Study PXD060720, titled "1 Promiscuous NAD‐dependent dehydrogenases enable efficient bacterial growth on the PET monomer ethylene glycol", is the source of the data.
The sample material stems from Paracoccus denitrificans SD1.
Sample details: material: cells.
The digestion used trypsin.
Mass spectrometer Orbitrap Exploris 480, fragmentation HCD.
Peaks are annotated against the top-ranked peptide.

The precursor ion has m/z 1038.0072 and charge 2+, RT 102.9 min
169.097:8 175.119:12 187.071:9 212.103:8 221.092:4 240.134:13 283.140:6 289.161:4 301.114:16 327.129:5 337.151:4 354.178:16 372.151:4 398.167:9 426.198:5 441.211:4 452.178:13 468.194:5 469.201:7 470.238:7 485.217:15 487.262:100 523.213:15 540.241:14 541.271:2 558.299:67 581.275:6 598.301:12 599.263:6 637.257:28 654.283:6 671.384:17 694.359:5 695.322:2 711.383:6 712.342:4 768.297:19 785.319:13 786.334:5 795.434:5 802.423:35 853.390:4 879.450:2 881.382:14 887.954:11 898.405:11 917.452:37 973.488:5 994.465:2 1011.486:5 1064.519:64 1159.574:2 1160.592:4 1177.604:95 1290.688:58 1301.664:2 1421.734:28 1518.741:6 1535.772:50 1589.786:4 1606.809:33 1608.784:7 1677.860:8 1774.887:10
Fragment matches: 175.119 (y1); 289.161 (y2); 487.262 (y4); 558.299 (y5); 671.384 (y6); 802.423 (y7); 917.452 (y8); 1064.519 (y9); 1177.604 (y10); 1290.688 (y11); 1421.734 (y12); 1535.772 (y13); 1606.809 (y14); 1774.887 (y16); 887.954 (y16(2+)); 187.071 (b2); 301.114 (b3); 398.167 (b4); 469.201 (b5); 540.241 (b6); 654.283 (b7); 785.319 (b8); 898.405 (b9); 1011.486 (b10); 470.238 (y4-17); 541.271 (y5-17); 1518.741 (y13-17); 1589.786 (y14-17); 452.178 (b5-17); 523.213 (b6-17); 637.257 (b7-17); 768.297 (b8-17); 881.382 (b9-17); 994.465 (b10-17); 441.211 (a5); 169.097 (int(PA)); 212.103 (int(NP)); 240.134 (int(PAA)); 283.140 (int(NPA)); 354.178 (int(NPAA)); 485.217 (int(PAANM)); 598.301 (int(PAANMI))
Peptide: GENPAANMILFDMIAPTNR
Confidence: 0.99
Mods: none; Molecular formula: C89H143N25O28S2; Precursor error: +1.1 ppm; Explained intensity: 90%; Backbone bonds with an ion: 16 of 18; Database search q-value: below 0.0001; From protein: L-asparagine ABC transporter membrane protein / L-glutamine ABC transporter membrane protein / L-glutamate ABC transporter membrane protein / L-aspartate ABC transporter membrane protein (Pden_0794, A1B062)